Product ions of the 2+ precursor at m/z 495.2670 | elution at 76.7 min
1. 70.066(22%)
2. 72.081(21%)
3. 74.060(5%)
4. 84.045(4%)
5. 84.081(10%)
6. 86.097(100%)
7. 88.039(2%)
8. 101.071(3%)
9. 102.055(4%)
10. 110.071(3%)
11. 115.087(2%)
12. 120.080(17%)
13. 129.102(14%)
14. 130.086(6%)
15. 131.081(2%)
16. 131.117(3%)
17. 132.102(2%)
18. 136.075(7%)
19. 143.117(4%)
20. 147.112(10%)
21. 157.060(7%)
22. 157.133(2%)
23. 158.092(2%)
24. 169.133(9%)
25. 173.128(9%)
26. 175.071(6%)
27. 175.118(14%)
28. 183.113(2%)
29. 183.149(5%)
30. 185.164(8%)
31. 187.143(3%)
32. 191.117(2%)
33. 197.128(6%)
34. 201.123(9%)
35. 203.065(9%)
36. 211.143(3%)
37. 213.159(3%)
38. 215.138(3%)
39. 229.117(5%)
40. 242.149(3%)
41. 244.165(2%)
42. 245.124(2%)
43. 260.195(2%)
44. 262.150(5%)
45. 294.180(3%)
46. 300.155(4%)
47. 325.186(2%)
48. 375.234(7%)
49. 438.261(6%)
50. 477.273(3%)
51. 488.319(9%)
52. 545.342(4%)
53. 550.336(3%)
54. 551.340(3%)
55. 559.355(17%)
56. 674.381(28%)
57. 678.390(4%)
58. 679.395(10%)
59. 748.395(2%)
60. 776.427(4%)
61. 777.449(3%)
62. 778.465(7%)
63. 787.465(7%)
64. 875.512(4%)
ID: SN[Deamidated]IDALLSR
Confidence in the match: 0.98
Formula: C41H72N12O16; Share of listed intensity explained: 48%; Backbone bonds with an ion: 7 of 8; Protein match: RNA-binding protein Raly (RALY, Q9UKM9); Organism: Homo sapiens; Observed mass: 988.519 Da
Labelled peaks:
86.097  Imm-L/I
88.039  Imm-D
158.092  y1-NH3
173.128  int LS-CO
175.071  a2
175.118  y1
183.113  int LS-H2O
201.123  int LS
203.065  b2
229.117  int N[Deamidated]I
245.124  y2-NH3
262.150  y2
300.155  int IDA
375.234  y3
488.319  y4
559.355  y5
674.381  y6
787.465  y7

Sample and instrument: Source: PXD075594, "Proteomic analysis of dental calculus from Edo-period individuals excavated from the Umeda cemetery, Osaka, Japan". This sample is of Homo sapiens origin. The sample: material: dental calculus (archaeological). Digestion of the proteins employed trypsin. Setup: Q Exactive Plus, HCD.